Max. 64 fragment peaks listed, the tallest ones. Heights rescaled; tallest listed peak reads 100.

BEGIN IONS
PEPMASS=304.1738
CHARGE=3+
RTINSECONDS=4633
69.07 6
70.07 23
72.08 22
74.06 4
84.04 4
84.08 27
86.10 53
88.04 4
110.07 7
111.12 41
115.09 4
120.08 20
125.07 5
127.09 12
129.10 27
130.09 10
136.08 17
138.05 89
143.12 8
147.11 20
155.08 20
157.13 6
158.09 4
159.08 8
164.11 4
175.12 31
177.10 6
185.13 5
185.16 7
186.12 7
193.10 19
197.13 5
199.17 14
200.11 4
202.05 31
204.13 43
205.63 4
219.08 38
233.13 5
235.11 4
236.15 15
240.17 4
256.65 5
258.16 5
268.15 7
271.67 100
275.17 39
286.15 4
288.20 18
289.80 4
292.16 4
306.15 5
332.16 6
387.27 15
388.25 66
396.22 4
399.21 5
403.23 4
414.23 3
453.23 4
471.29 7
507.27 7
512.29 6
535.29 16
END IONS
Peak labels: y1 +R = 175.12, y3 +HS = 399.21, y3^2+ = 200.11, y4 +L = 512.29, y4^2+ = 256.65, y1-NH3 = 158.09, a1 = 88.04, a2 = 159.08, imm. V = 72.08, imm. L/I = 86.10, imm. H = 110.07
Best hit: DALVLHSR (very likely)
Calculated mass: 909.5032 Da
Intensity explained: 14%
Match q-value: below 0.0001

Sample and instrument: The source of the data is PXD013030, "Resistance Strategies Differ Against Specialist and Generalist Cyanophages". Sample conditions: organism: Synechococcus; treatment: cyanophage infection. Enzyme used for proteolysis: trypsin. Acquisition details: instrument Q Exactive, fragmentation HCD.